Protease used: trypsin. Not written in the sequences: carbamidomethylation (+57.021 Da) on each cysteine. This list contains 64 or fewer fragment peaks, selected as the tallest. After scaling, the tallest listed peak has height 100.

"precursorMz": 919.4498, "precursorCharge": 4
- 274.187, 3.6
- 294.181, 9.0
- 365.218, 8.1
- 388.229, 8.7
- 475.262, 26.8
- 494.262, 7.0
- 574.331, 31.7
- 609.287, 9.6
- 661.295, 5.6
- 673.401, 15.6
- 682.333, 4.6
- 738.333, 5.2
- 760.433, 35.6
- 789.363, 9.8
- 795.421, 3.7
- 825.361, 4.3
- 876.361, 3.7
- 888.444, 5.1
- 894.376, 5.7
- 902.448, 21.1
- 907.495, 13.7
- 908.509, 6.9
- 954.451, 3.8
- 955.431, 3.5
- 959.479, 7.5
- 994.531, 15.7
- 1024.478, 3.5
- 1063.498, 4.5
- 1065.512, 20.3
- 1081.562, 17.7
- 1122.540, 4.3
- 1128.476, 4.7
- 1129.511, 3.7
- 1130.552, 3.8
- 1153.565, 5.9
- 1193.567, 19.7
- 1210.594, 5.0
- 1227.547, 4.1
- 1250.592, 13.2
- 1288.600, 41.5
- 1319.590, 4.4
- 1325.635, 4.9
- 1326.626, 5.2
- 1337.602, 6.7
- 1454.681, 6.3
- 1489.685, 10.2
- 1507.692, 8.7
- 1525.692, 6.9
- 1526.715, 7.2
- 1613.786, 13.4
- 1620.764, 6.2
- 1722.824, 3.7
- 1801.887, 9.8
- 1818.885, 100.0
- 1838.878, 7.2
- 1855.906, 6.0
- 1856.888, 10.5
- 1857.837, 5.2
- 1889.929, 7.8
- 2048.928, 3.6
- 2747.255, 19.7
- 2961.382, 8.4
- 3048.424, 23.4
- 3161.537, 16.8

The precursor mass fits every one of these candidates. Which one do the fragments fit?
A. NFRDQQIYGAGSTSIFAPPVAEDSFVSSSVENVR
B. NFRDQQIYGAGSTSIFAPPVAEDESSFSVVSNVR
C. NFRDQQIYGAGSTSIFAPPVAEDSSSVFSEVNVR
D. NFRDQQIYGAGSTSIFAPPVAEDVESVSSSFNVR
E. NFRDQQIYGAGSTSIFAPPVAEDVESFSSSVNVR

B, namely NFRDQQIYGAGSTSIFAPPVAEDESSFSVVSNVR.

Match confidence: confident, 98%
Identified fragments:
274.187 y2
388.229 y3
475.262 y4
574.331 y5
673.401 y6
760.433 y7
907.495 y8
994.531 y9
1081.562 y10
1210.594 y11
1325.635 y12
1454.681 y13
1818.885 y17
1889.929 y18
789.363 b6
902.448 b7
1065.512 b8
1122.540 b9
1193.567 b10
1250.592 b11
1525.692 b14
1856.888 b17
1507.692 b14-H2O
1620.764 b15-H2O
1838.878 b17-H2O
1288.600 b24-H2O²⁺
294.181 int. PPV
365.218 int. APPV
494.262 int. PPVAE
609.287 int. PPVAED
Likely also present: ATGATLLSTLSDLNGDEKFEPSYLGHAEEVVQER (4+, m/z 919.95): y7 888.444, y8 959.479, y10 1153.565, y14 1613.786